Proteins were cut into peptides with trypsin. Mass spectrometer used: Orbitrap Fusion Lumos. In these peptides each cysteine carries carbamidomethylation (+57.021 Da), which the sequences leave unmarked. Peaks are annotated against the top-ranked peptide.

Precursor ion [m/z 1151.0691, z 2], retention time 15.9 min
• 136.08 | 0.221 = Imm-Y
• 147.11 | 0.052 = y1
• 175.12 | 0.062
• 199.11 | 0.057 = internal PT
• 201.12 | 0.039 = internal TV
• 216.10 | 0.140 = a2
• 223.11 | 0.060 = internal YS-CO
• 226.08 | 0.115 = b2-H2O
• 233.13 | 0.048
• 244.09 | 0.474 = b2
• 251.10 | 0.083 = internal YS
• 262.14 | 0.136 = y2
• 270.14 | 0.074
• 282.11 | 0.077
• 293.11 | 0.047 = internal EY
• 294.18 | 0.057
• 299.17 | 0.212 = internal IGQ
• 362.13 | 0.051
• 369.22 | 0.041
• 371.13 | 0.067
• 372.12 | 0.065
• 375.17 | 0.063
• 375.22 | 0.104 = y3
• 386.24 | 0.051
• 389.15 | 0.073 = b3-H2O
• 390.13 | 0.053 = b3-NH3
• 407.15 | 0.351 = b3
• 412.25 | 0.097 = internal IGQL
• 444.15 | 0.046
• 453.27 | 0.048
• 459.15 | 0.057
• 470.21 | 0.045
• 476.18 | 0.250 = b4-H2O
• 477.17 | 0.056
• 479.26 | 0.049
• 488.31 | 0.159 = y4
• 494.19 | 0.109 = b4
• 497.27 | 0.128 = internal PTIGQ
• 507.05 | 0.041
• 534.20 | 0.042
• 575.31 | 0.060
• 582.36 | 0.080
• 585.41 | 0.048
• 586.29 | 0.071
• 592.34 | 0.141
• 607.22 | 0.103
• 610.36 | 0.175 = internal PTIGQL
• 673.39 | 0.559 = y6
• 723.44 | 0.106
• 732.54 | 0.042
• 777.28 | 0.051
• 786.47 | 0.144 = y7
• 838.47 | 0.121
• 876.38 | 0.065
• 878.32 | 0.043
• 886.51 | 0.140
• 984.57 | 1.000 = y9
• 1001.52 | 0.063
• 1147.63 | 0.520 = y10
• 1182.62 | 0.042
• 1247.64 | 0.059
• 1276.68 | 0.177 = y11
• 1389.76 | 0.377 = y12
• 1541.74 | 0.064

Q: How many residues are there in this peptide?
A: The peptide has 20 residues.

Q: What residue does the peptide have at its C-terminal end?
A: K (lysine).

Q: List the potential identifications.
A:
* NEYSMSTVLEYPTIGQLIDK, 0.99

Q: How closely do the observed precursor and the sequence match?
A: The theoretical value, m/z 1151.0696, yields a relative error of -0.4 ppm.